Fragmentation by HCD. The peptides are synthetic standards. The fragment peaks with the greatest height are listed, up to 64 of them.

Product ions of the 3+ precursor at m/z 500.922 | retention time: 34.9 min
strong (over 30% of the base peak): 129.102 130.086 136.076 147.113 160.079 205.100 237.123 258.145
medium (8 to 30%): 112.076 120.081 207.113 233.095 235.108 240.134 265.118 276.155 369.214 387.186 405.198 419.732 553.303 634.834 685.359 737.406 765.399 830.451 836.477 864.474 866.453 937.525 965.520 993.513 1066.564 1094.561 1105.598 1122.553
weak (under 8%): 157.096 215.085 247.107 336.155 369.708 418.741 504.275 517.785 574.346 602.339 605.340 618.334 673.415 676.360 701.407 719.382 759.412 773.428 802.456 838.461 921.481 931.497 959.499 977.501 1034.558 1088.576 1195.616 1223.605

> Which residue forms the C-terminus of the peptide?
K, that is, lysine.

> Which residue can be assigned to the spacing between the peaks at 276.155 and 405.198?
Gap: 129.043 | Match: glutamate (E) | Residue mass: 129.043

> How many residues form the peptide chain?
Residue count: 12.

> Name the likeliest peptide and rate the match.
MTYALRNFVEEK (prob. 99%)

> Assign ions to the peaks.
y1-18	129.102
y2-18	258.145
y1	147.113
imm(Y)	136.076
int TY-28	237.123
a2	205.100
y1-17	130.086
y2	276.155
y3-18	387.186
y10(2+)	634.834
y9(2+)	553.303
b2	233.095
imm(F)	120.081
y11(2+)	685.359
int TY	265.118
y9	1105.598
y3	405.198
int YA-28	207.113
int YA	235.108
b2-18	215.085
int TY-18	247.107
int TYA	336.155
y8	1034.558
y8(2+)	517.785
y7	921.481
y9-17	1088.576
y11-18(2+)	676.360

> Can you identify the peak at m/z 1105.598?
m/z 1105.598, ion y9, the last 9 residues (ALRNFVEEK), charge 1+.

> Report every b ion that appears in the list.
b2.

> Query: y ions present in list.
y1, y2, y3, y7, y8, y9, y10 and y11.